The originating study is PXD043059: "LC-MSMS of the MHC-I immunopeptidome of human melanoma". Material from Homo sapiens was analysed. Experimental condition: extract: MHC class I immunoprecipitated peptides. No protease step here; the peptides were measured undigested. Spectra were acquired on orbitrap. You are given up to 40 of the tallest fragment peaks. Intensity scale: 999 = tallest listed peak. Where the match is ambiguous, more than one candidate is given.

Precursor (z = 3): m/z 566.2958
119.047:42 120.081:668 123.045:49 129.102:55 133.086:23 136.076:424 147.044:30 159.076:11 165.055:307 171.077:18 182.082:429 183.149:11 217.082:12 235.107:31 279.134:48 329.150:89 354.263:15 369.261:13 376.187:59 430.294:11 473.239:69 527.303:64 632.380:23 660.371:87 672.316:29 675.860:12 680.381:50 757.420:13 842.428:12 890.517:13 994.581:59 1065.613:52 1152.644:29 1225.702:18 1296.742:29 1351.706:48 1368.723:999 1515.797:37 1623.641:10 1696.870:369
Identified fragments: 182.082 = y1 +Y, 329.150 = y2 +F, 527.303 = b4, 994.581 = b9, 1065.613 = b10 +A, 1152.644 = b11 +S, 1368.723 = b13 +TD, 1515.797 = b14 +F, 120.081 = b2-NH3²⁺, 680.381 = b6-NH3, 890.517 = b8-NH3, 1351.706 = b13-NH3, 675.860 = b13-H2O²⁺, 1696.870 = prec, 159.076 = int(SA), 217.082 = int(TD), 136.076 = imm Y
Top hit: RVRDGLPLSASTDFY
Confidence: 0.90
Modifications: none | Calculated mass: 1695.8580 Da | Share of listed intensity explained: 77% | Backbone bonds with an ion: 6 of 14 | Protein match: Vesicle-trafficking protein SEC22c (SEC22C, Q9BRL7) | Residues: 11-25 | Protein's organism: Homo sapiens | Precursor neutral mass: 1695.866 Da | Residues the ladder does not order: R1-D4, G5-S9, T12-D13